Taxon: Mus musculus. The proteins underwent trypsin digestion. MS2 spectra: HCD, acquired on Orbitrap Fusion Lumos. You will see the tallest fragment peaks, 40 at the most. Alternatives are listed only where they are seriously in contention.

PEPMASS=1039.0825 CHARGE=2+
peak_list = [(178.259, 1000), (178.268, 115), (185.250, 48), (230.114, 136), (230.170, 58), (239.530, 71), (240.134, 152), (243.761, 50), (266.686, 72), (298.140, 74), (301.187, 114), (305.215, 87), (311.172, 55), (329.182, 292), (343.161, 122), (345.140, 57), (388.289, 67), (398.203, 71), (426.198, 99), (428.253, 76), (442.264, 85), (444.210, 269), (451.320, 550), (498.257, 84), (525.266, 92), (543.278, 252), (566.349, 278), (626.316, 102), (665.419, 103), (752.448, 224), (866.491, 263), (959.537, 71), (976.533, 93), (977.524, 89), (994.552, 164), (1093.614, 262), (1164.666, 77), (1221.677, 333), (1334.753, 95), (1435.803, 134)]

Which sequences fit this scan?
VTGAVDVTLGAVQNSVDK(tmtpro)
Confidence: near certain

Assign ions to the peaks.
- 230.114: internal TGA
- 240.134: b(3)-H2O
- 301.187: a(4)
- 305.215: cleaved tag
- 311.172: b(4)-H2O
- 329.182: b(4)
- 343.161: internal GAVD
- 428.253: b(5)
- 451.320: y(1)
- 525.266: b(6)-H2O
- 543.278: b(6)
- 566.349: y(2)
- 665.419: y(3)
- 752.448: y(4)
- 866.491: y(5)
- 976.533: y(6)-H2O
- 977.524: y(6)-NH3
- 994.552: y(6)
- 1093.614: y(7)
- 1164.666: y(8)
- 1221.677: y(9)
- 1334.753: y(10)
- 1435.803: y(11)

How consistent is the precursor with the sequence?
By calculation the m/z is 1039.0766, which means an error of +5.6 ppm.

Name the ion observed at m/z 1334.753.
At m/z 1334.753: y(10), corresponding to the last 10 residues (LGAVQNSVDK), charge 1+.

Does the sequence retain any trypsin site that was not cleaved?
No.